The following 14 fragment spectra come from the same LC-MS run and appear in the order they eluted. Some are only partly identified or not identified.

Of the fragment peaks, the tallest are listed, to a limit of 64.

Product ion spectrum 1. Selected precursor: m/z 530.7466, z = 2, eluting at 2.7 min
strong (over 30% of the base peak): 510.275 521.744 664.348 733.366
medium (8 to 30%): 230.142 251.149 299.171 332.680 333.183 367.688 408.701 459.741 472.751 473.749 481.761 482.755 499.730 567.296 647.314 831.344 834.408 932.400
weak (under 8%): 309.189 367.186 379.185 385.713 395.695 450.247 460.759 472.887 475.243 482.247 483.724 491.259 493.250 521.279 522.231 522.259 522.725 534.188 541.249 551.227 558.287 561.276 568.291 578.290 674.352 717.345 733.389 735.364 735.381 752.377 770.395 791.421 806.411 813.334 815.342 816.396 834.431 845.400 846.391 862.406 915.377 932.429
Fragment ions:
y4 510.275
y5 567.296
y6 664.348
y6++ 332.680
y7 831.344
y8 932.400
b5 551.227
y4-NH3 493.250
y6-NH3 647.314
y7-H3PO4 733.366
y7-H2O 813.334
y7-H3PO4++ 367.186
y8-H3PO4 834.431
y8-NH3 915.377
b3-H3PO4 299.171
b5-NH3 534.188
parent-H3PO4++ 481.761
parent-H2O++ 521.744
parent-NH3++ 522.231
Proposed peptides: {"KTS[Phospho]PGPTHR": 0.99}
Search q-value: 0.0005 | Measured neutral mass: 1059.479 Da

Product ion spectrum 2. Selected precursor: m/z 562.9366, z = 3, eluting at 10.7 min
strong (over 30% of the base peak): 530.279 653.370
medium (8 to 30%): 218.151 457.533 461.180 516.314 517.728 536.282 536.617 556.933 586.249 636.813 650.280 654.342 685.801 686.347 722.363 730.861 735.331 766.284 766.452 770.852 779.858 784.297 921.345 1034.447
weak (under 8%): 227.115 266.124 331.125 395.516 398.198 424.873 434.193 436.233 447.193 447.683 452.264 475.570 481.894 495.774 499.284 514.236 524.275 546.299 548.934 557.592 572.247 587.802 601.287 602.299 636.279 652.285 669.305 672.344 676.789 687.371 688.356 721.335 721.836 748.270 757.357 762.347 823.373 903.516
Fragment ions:
y2 218.151
y5 516.314
y6 653.370
y7 766.452
y8 903.516
y8++ 452.264
y9++ 495.774
y10++ 546.299
y12+++ 436.233
b7 784.297
b8 921.345
b8++ 461.180
b9 1034.447
b9++ 517.728
b10++ 586.249
b11++ 650.280
b12++ 685.801
b13++ 735.331
b14++ 770.852
y5-NH3 499.284
y13-H3PO4++ 688.356
b7-H2O 766.284
b8-H3PO4 823.373
b11-H3PO4++ 601.287
b12-H3PO4++ 636.813
b12-H2O++ 676.789
b13-H3PO4++ 686.347
b14-NH3++ 762.347
parent-H3PO4+++ 530.279
parent-H2O+++ 556.933
int. HQ 266.124
Proposed peptides: {"RGS[Phospho]NTTSHLHQAVAK": 0.90, "RGSNT[Phospho]TSHLHQAVAK": 0.05}
Measured neutral mass: 1685.788 Da

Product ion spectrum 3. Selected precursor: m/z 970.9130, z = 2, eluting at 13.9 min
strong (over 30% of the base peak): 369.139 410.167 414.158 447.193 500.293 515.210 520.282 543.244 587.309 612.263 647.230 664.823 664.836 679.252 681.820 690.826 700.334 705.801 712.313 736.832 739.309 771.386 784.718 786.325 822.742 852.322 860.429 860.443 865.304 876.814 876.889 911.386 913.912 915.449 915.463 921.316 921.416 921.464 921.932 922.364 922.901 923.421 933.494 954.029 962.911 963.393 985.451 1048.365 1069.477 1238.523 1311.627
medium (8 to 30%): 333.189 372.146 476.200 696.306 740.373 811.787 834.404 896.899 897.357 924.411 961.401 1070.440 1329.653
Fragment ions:
y5 587.309
y7 771.386
y9 915.449
y13++ 664.823
y13-NH3 1311.627
y14-H2O++ 739.309
y17-H2O++ 911.386
b5-H3PO4 515.210
b6-H3PO4 612.263
parent-H3PO4++ 921.932
Proposed peptides: {"TDTQS[Phospho]PTNTGSPSSPQQK": 0.70, "T[Phospho]DTQSPTNTGSPSSPQQK": 0.10, "TDT[Phospho]QSPTNTGSPSSPQQK": 0.10}
Measured neutral mass: 1939.811 Da

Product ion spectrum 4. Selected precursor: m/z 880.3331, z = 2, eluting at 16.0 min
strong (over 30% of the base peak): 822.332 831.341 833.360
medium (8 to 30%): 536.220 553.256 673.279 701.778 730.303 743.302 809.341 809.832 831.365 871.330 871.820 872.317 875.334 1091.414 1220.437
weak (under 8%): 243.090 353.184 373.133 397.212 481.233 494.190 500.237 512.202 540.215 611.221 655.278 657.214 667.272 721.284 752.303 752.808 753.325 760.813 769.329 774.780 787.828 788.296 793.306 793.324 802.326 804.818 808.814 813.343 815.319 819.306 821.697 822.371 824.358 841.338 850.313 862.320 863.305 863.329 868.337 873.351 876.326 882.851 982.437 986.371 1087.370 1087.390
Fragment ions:
y4 536.220
y5 673.279
y6 788.296
y7 875.334
y9 1091.414
y10 1220.437
y11++ 667.272
b5 540.215
b10 1087.390
y5-H2O 655.278
y8-H2O 986.371
y8-NH3++ 494.190
y12-H3PO4++ 701.778
y13-H3PO4++ 752.303
y14-H3PO4++ 787.828
parent-H3PO4++ 831.341
parent-H2O++ 871.330
parent-NH3++ 871.820
y13-H3PO4++ M+1 752.808
parent-NH3++ M+1 872.317
Proposed peptides: {"SATS[Phospho]LESESDHNSC[Carbamidomethyl]R": 0.95}
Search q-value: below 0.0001 | Measured neutral mass: 1758.652 Da

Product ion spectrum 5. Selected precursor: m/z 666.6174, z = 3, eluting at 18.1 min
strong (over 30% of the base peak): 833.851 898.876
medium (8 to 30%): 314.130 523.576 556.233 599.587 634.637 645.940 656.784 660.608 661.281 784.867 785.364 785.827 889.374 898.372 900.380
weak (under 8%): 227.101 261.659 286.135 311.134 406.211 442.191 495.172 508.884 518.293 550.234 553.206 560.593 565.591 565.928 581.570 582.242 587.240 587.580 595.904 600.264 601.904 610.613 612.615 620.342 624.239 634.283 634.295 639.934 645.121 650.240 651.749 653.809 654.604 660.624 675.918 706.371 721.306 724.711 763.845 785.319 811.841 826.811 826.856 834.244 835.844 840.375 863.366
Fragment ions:
y4 518.293
y6 706.371
y11++ 656.784
y13++ 785.319
y14++ 833.851
y15++ 898.372
b10++ 556.233
y14-H3PO4++ 784.867
y15-H2O++ 889.374
b3-H2O 314.130
b16-H3PO4++ 863.366
parent-H2O+++ 660.624
int. PEQS 442.191
y14-H3PO4++ M+1 785.364
y13++ M+1 785.827
y15++ M+1 898.876
Proposed peptides: {"TTEPEQSHSNT[Phospho]STLTER": 0.65, "TTEPEQSHS[Phospho]NTSTLTER": 0.15, "TTEPEQS[Phospho]HSNTSTLTER": 0.05, "TTEPEQSHSNTS[Phospho]TLTER": 0.05}
Measured neutral mass: 1996.830 Da

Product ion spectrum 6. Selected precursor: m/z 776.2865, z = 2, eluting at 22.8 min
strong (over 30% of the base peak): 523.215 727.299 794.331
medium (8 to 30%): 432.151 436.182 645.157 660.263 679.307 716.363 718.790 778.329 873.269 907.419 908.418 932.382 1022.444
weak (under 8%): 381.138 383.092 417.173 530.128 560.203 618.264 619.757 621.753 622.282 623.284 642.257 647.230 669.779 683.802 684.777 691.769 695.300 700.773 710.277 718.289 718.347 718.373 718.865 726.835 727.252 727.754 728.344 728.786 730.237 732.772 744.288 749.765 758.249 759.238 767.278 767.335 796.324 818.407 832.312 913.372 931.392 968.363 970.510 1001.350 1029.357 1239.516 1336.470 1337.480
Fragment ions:
y3 436.182
y4 523.215
y5 622.282
y6 679.307
y7 794.331
y8 907.419
y9 1022.444
y11 1336.470
y12++ 732.772
b3 383.092
b4 530.128
b5 645.157
b6 758.249
b7 873.269
b9 1029.357
y11-H3PO4++ 619.757
y12-CH4SO++ 700.773
b4-H3PO4 432.151
b6-H3PO4 660.263
b8-H3PO4 832.312
b9-H3PO4 931.392
parent-H3PO4++ 727.299
parent-CH4SO++ 744.288
parent-H2O++ 767.278
y8 M+1 908.418
y11 M+1 1337.480
Proposed peptides: {"SQS[Phospho]M[Oxidation]DIDGVSC[Carbamidomethyl]EK": 0.98}
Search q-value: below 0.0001 | Measured neutral mass: 1550.558 Da

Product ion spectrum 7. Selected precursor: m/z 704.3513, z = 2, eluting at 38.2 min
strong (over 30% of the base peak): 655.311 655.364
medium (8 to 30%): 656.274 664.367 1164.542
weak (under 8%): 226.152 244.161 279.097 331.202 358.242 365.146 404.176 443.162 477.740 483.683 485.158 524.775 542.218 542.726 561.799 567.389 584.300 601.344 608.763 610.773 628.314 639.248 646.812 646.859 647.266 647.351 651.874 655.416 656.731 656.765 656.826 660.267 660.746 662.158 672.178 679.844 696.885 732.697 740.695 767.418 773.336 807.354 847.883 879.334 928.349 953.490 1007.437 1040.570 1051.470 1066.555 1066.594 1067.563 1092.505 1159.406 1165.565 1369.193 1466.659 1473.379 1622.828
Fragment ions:
y2 244.161
y7 807.354
b5 601.344
b9 1051.470
b10 1164.542
y2-H2O 226.152
b7-H3PO4 767.418
b9-H3PO4 953.490
b10-H3PO4 1066.555
parent-H3PO4++ 655.364
Proposed peptides: {"RIPYAPS[Phospho]GEIPK": 0.90}
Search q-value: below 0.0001 | Measured neutral mass: 1406.688 Da

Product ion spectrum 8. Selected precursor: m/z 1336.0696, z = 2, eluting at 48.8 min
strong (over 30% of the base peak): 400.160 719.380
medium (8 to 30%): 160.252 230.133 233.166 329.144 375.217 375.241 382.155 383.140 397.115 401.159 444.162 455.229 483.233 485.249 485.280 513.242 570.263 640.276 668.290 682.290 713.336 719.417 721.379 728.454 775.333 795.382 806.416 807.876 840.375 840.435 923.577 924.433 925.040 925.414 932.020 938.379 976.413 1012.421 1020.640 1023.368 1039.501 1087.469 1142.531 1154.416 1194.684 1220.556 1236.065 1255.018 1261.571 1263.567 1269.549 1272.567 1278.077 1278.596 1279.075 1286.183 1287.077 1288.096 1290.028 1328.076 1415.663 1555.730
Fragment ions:
y6 719.380
y7 806.416
b3 400.160
b4 513.242
b5 570.263
b7 795.382
b8 924.433
y11-H2O 1269.549
y13-H3PO4 1415.663
b3-H2O 382.155
b18-H3PO4++ 976.413
a4 485.249
parent-H3PO4++ 1287.077
Proposed peptides: {"DHFLGPQESFPEENAS[Phospho]SPFTQAR": 0.30, "DHFLGPQESFPEENASS[Phospho]PFTQAR": 0.30, "DHFLGPQES[Phospho]FPEENASSPFTQAR": 0.30}
Measured neutral mass: 2670.125 Da

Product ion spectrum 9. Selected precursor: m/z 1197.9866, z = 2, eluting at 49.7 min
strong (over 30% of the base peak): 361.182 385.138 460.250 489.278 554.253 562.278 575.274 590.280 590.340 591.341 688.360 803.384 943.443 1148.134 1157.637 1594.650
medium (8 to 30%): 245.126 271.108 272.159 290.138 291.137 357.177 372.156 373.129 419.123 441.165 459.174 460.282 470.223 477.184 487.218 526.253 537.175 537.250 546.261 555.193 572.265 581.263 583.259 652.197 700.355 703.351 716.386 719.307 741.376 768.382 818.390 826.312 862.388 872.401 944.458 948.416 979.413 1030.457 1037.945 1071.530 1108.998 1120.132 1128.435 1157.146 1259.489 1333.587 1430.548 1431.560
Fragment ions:
y2 290.138
y3 361.182
y4 460.250
y5 575.274
y6 688.360
y7 803.384
y10 1128.435
y11 1259.489
y13 1430.548
b5 477.184
b6 590.280
b7 703.351
b8 818.390
y8-H3PO4 872.401
y9-H3PO4 943.443
y10-H3PO4 1030.457
y11-H3PO4++ 581.263
y15-H3PO4 1594.650
b4-H2O 372.156
b4-NH3 373.129
b5-H2O 459.174
b6-H2O 572.265
a6 562.278
y13 M+1 1431.560
Proposed peptides: {"SQSSSLLDM[Oxidation]GNMSAS[Phospho]DLDVADR": 0.98}
Measured neutral mass: 2393.959 Da

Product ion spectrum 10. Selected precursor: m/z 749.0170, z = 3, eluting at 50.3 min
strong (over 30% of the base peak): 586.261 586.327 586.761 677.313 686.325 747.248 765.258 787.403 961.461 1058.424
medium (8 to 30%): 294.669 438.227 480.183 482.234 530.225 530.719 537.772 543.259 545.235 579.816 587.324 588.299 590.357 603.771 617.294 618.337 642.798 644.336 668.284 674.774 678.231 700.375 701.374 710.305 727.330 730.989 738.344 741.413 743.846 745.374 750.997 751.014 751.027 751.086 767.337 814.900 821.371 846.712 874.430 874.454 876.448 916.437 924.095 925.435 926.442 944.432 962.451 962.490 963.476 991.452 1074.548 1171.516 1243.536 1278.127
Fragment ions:
y6 586.327
y7 700.375
y8 787.403
y9 874.430
y10 961.461
y11 1074.548
y11++ 537.772
b5 678.231
b6 765.258
b8++ 480.183
b9 1058.424
b10 1171.516
b10++ 586.261
b11++ 642.798
b12++ 686.325
y10-NH3 944.432
y19-NH3++ 962.490
b6-H2O 747.248
b12-H2O++ 677.313
b15-H2O++ 821.371
b19-H2O++ 991.452
Proposed peptides: {"HS[Phospho]MEISPPVLISSSNPTAAAR": 0.95, "HSMEIS[Phospho]PPVLISSSNPTAAAR": 0.05}
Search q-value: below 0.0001 | Measured neutral mass: 2244.029 Da

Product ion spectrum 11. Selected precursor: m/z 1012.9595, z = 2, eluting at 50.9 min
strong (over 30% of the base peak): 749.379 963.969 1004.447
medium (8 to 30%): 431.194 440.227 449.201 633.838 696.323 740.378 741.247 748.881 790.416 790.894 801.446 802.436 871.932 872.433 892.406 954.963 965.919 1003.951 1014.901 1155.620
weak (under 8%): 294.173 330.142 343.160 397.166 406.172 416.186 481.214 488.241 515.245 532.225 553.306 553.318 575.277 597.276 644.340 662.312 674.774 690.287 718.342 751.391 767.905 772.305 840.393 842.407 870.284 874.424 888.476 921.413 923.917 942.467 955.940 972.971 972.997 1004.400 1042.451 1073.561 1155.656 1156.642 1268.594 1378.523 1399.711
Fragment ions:
y6 801.446
y9 1155.620
y11 1399.711
y12++ 748.881
b6 741.247
b7 870.284
y10-H2O++ 633.838
y12-NH3++ 740.378
y14-H3PO4++ 871.932
b3-H2O 330.142
b4-H3PO4 431.194
b7-H3PO4 772.305
parent-H3PO4++ 963.969
parent-H2O++ 1003.951
parent-NH3++ 1004.447
int. PDEPKE 696.323
y14-H3PO4++ M+1 872.433
Proposed peptides: {"SPYT[Phospho]PDEPKEPIWVMR": 0.55, "S[Phospho]PYTPDEPKEPIWVMR": 0.35}
Measured neutral mass: 2023.904 Da

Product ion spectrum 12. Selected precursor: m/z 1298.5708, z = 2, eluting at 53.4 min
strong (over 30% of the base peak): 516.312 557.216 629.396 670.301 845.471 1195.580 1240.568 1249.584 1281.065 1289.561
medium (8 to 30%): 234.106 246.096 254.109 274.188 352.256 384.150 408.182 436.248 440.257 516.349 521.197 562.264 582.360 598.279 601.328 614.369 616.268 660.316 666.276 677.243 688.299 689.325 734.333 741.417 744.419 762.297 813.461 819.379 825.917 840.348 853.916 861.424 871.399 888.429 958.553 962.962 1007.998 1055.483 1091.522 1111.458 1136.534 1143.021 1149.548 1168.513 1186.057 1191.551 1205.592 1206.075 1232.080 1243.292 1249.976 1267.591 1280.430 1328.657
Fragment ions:
y2 274.188
y4 516.312
y5 629.396
y6 744.419
y7 845.471
y8 958.553
y14-H3PO4++ 825.917
y20-H3PO4++ 1136.534
b6-H2O 557.216
b7-H2O 670.301
parent-H3PO4++ 1249.584
parent-H2O++ 1289.561
Proposed peptides: {"EPSSSSLC[Carbamidomethyl]S[Phospho]IDEEHLTDIEIVR": 0.75, "EPSSSS[Phospho]LC[Carbamidomethyl]SIDEEHLTDIEIVR": 0.10}
Measured neutral mass: 2595.127 Da

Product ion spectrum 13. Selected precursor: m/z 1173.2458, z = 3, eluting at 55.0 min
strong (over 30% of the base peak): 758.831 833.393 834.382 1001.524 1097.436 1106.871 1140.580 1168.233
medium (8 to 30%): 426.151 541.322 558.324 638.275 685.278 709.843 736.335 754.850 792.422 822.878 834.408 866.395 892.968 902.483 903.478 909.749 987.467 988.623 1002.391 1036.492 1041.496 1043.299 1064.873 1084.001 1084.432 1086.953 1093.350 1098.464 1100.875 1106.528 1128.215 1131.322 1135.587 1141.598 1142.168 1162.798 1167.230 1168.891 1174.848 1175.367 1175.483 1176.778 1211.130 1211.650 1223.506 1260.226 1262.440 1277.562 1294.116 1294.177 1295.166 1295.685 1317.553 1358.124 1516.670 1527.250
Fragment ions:
y6 736.335
y7 833.393
y9 1097.436
y13 1516.670
y13++ 758.831
y14++ 822.878
y15++ 866.395
y30+++ 1106.528
b5 558.324
b19++ 1001.524
b23++ 1211.130
y13-H3PO4++ 709.843
b25-H3PO4++ 1294.177
parent-H3PO4+++ 1140.580
parent-H2O+++ 1167.230
Proposed peptides: {"TVPLFPHPPVPSLSTSESKPPPQPS[Phospho]PPTS[Phospho]PVR": 0.55, "TVPLFPHPPVPSLSTSESKPPPQPS[Phospho]PPT[Phospho]SPVR": 0.05}
Measured neutral mass: 3516.716 Da

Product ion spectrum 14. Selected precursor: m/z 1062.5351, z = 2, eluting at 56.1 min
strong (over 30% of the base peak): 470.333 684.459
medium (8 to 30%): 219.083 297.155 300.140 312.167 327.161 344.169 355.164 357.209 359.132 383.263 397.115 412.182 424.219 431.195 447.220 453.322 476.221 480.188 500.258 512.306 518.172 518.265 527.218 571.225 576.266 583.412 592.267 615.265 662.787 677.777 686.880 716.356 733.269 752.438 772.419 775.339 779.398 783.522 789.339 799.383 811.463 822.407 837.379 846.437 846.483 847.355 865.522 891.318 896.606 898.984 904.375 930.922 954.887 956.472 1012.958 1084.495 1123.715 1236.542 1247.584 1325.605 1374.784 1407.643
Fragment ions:
y4 470.333
y5 583.412
y6 684.459
y7 783.522
y8 896.606
b5 476.221
y14-H2O++ 772.419
b3-H2O 300.140
b10-H3PO4 904.375
Proposed peptides: {"VSMASSGSS[Phospho]QPELVTIPLIK": 0.40, "VSMASSGS[Phospho]SQPELVTIPLIK": 0.25, "VSMASS[Phospho]GSSQPELVTIPLIK": 0.15, "VSMAS[Phospho]SGSSQPELVTIPLIK": 0.10}
Measured neutral mass: 2123.056 Da

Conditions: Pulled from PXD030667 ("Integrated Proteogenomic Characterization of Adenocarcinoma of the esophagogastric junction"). The material is from Homo sapiens. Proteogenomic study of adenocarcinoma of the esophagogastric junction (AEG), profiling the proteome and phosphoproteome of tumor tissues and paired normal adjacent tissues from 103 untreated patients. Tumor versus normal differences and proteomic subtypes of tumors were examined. Digest: trypsin. The spectra were recorded on autoflex.